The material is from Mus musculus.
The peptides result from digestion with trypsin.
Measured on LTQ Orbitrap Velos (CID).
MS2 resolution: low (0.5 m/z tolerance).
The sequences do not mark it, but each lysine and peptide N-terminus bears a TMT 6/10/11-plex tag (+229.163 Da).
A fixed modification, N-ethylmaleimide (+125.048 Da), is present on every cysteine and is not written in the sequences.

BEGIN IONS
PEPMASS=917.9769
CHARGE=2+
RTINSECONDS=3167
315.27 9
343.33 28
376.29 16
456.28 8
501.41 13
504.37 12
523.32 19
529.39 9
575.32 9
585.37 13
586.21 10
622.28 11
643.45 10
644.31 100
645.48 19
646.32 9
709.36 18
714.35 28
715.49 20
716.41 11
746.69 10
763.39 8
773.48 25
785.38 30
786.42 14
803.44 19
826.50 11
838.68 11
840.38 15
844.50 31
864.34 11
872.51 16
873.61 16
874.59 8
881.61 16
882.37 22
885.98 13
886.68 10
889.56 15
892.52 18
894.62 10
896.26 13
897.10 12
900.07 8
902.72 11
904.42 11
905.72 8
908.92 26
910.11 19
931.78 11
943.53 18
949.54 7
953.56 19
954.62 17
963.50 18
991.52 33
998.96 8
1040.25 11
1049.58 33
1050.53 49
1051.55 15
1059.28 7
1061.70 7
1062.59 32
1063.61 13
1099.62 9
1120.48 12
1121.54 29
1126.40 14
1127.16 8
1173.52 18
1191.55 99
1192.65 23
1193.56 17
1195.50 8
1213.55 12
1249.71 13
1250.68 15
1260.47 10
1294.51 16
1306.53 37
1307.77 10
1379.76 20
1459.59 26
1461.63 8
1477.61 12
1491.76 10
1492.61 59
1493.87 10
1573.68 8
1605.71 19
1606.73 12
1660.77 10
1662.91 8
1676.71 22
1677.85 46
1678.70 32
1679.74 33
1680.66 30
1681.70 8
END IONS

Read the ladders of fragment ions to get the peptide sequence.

The precursor m/z of 917.9769 at charge 2+ translates to a neutral mass of 1833.939 Da.

From the C-terminus, the y series, with water plus one proton (19.018) as its origin:
y1 376.29: +357.27 = K(+229.16)
y2 504.37: +128.08 = Q
y3 575.32: +70.95 = A
y4 803.44: +228.12 = C(+125.05)
y5 904.42: +100.98 = T
y6 991.52: +87.10 = S
y7 1062.59: +71.07 = A
y8 1191.55: +128.96 = E
y9 1306.53: +114.98 = D
y10 1492.61: +186.08 = W
Delta mass, final y ion to intact peptide (MH+): 342.34 = L/I with the terminal +229.16

b series, read from the N-terminus, beginning at a proton (1.007):
b1 343.33: +342.32 = L/I with the terminal +229.16
b2 529.39: +186.06 = W
b3 644.31: +114.92 = D
b4 773.48: +129.17 = E
b5 844.50: +71.02 = A
b(n) 1260.47: +415.97 = a stretch of undetermined residues
b(n) 1459.59: +199.12 = a mass that would fit A + Q
What is left from the last b ion to MH+ less water: 357.35 = K(+229.16)

The matching peptide is LWDEASTCAQK; 1833.934 Da is its calculated mass. Note that the steps do not separate L from I.

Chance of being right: 99%
Labelled peaks: y1 (376.29) | y2 (504.37) | y3 (575.32) | y4 (803.44) | y5 (904.42) | y6 (991.52) | y7 (1062.59) | y8 (1191.55) | y9 (1306.53) | y10 (1492.61) | b1 (343.33) | b2 (529.39) | b3 (644.31) | b4 (773.48) | b5 (844.50) | b8 (1260.47) | b10 (1459.59) | y4-H2O (785.38) | y8-H2O (1173.52) | b5-H2O (826.50) | a1 (315.27) | a2 (501.41) | parent-H2O 2+ (908.92) | b3 13C (645.48) | y4-H2O 13C (786.42) | y7 13C (1063.61) | y8 13C (1192.65)